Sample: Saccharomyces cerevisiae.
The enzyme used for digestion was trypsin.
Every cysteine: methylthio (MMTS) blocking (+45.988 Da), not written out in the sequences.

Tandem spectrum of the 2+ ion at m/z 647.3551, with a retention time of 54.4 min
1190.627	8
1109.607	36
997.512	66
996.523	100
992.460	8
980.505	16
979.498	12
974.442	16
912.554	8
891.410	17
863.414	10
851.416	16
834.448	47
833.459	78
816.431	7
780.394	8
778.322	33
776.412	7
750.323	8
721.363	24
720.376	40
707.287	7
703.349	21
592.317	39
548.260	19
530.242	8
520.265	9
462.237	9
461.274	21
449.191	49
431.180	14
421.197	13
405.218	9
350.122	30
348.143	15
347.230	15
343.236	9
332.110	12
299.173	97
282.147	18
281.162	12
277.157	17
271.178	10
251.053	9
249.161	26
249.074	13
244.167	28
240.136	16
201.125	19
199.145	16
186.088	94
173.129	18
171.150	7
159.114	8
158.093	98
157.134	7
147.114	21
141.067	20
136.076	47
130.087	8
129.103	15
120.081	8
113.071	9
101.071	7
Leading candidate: LSLSINDIQYK (prob. 0.90)
PTMs: none | Theoretical neutral mass: 1292.6976 Da | Precursor mass error: -1.5 ppm | Intensity explained: 11% | Backbone bonds with an ion: 4 of 10 | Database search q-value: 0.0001 | From protein: Intermembrane lipid transfer protein VPS13 (VPS13, Q07878) | Residues: 825-835 | Species: Saccharomyces cerevisiae | Measured neutral mass: 1292.696 Da | Stretches of unproven order: L1-S2, S4-I5, N6-Y10
Fragment matches:
101.071 → immonium Q
129.103 → y1-H2O
130.087 → y1-NH3
136.076 → immonium Y
147.114 → y1
173.129 → a2
201.125 → b2
780.394 → y6
980.505 → y8